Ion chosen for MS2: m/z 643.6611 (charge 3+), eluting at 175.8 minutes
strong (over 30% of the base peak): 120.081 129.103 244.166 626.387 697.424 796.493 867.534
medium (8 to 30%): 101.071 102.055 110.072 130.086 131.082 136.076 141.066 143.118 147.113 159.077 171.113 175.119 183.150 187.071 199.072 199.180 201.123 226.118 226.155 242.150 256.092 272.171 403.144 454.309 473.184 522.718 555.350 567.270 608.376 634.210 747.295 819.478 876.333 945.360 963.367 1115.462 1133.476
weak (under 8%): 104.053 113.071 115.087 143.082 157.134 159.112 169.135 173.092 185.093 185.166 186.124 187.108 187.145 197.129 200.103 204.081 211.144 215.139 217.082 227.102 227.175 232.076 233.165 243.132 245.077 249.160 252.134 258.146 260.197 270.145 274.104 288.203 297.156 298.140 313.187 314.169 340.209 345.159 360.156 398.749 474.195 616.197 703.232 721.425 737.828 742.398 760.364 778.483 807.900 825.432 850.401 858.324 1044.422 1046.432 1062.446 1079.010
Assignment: [Carbamyl]-TDEC[Carbamidomethyl]AIESIAVAATPIPK
Confidence in the match: probable, 90%
Molecular formula: C82H137N21O30S | Calculated mass: 1927.9561 Da | Intensity explained: 56% | Source protein: Dipeptidyl peptidase 1 (CTSC, P53634)
Annotated peaks:
102.055	Imm-E
115.087	internal AA-CO
129.103	y1-H2O
130.086	y1-NH3
143.082	internal AA
143.118	internal AV-CO
147.113	y1
171.113	internal AV
173.092	internal AT
183.150	internal PI-CO
199.072	internal ES-H2O
201.123	internal SI
204.081	internal C[Carbamidomethyl]A-CO
211.144	internal PI
215.139	internal IE-CO
217.082	internal ES
226.155	y2-H2O
232.076	internal C[Carbamidomethyl]A
242.150	internal AVA
243.132	internal IE
244.166	y2
245.077	internal DE
252.134	internal ATP-H2O
270.145	internal ATP
313.187	internal AVAA
314.169	internal AIE
340.209	y7-H2O(2+)
345.159	internal C[Carbamidomethyl]AI
398.749	y8(2+)
555.350	y5
608.376	y6-H2O
626.387	y6
697.424	y7
778.483	y8-H2O
796.493	y8
867.534	y9
1044.422	b9-H2O
1062.446	b9
1115.462	b10-H2O
1133.476	b10

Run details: The biological material was derived from Homo sapiens. Precursors were fragmented using HCD.